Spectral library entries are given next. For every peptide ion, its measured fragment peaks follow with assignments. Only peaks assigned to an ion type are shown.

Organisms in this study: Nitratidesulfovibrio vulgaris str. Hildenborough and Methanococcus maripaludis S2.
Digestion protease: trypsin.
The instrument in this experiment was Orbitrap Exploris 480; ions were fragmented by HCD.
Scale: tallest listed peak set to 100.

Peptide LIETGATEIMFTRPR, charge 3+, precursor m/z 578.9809
120.081, 8% "imm F"
175.120, 3% "y1"
199.181, 51% "a2"
215.140, 3% "internal-IE-CO"
227.176, 15% "b2"
231.099, 2% "internal-ET"
243.136, 2% "internal-IE"
272.173, 4% "y2"
356.220, 2% "b3"
404.219, 2% "y6²⁺"
460.763, 5% "y7²⁺"
525.288, 3% "y8²⁺"
575.808, 8% "y9²⁺"
611.328, 5% "y10²⁺"
639.837, 19% "y11²⁺"
659.360, 3% "y5-NH3"
681.361, 2% "y12-H2O²⁺"
690.362, 39% "y12²⁺"
745.878, 21% "y13-H2O²⁺"
754.884, 100% "y13²⁺"
790.409, 5% "y6-NH3"
811.426, 16% "y14²⁺"
903.491, 3% "y7-NH3"
920.516, 2% "y7"
1032.536, 2% "y8-NH3"
1150.607, 2% "y9"
Probability: 99%

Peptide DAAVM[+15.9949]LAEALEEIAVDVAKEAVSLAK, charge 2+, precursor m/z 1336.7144
218.150, 22% "y2"
258.109, 48% "b3"
357.178, 41% "b4"
418.266, 72% "y4"
504.212, 78% "b5"
588.373, 29% "y6"
617.297, 70% "b6"
624.334, 25% "b7-CH4SO"
688.335, 66% "b7"
717.417, 24% "y7"
817.379, 66% "b8"
845.512, 22% "y8"
888.414, 100% "b9"
916.548, 38% "y9"
1001.499, 40% "b10"
1015.617, 39% "y10"
1229.720, 42% "y12"
1230.715, 57% "y12 isotope"
1259.584, 26% "b12"
1260.587, 30% "b12 isotope"
1300.747, 89% "y13"
1301.753, 100% "y13 isotope"
1328.206, 34% "p-NH3²⁺"
1413.845, 38% "y14"
1414.839, 53% "y14 isotope"
1542.870, 32% "y15"
1543.876, 60% "y15 isotope"
1671.924, 36% "y16"
Probability: 99%